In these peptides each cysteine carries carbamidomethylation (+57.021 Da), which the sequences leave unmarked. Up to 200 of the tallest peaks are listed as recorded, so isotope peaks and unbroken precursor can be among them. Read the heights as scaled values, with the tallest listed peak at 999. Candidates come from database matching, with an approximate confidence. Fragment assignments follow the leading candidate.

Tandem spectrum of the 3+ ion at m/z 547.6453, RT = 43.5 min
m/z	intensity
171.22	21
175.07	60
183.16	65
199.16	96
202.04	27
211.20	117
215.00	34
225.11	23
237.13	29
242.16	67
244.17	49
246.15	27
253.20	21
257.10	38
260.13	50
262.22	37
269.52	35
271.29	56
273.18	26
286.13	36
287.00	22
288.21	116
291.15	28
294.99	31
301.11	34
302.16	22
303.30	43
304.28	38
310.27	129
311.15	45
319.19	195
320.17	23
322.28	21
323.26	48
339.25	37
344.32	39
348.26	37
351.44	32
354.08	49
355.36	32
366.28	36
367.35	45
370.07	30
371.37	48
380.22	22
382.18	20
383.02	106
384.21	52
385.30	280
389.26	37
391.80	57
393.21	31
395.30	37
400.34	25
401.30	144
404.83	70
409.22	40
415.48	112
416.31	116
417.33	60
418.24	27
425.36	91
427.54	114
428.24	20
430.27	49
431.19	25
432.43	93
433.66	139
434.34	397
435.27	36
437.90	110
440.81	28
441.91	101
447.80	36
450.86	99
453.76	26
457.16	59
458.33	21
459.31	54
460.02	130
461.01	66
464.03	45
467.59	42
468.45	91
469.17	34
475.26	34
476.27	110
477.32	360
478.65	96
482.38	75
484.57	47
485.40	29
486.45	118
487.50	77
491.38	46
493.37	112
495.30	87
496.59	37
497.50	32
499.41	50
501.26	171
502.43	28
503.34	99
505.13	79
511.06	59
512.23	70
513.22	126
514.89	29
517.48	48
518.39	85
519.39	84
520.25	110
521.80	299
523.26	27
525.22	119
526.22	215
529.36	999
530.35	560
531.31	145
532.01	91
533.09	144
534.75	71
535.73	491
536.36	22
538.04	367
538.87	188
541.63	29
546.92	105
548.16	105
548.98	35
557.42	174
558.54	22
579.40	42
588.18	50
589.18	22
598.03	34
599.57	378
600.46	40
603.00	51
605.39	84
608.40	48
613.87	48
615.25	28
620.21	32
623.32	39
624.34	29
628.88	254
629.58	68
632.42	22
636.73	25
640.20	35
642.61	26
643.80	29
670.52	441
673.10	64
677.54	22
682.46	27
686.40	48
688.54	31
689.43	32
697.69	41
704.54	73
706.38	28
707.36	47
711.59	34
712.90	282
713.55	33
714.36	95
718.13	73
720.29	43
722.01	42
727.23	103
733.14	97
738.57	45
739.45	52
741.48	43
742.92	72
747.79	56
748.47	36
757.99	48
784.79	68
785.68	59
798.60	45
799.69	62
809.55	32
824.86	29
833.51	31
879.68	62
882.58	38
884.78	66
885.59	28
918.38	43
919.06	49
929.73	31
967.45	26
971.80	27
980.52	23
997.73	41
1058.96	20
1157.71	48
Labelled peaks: y(2) 288.21, y(3) 385.30, y(5) 599.57, y(6) 670.52, y(7) 741.48, b(2) 199.16, b(9)(2+) 450.86, b(10)(2+) 486.45, b(11)(2+) 521.80, b(12) 1157.71, b(13)(2+) 628.88, b(9)-18(2+) 441.91, b(10)-18(2+) 477.32, a(4) 401.30, y(5) M+1 600.46
Putative peptide: VVTETVVATAADVPLR
Assignment confidence: 0.99
Formula: C72H125N19O24 | Calculated mass: 1639.9145 Da | Mass error: -0.3 ppm | Matched intensity: 18% | Cleavages seen: 7 of 15 | Precursor neutral mass: 1639.914 Da | Order taken from the database: T3-T9, L15-R16

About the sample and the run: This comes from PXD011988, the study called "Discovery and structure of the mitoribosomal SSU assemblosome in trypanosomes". Material from Trypanosoma brucei brucei TREU927 was analysed. Conditions of this sample: strain: TREU927; material: affinity-purified mitoribosomal small subunit assembly intermediate. Cleaved with trypsin. Acquisition instrument: LTQ Orbitrap Elite. Fragments were measured at unit resolution, so match them within 0.5 m/z.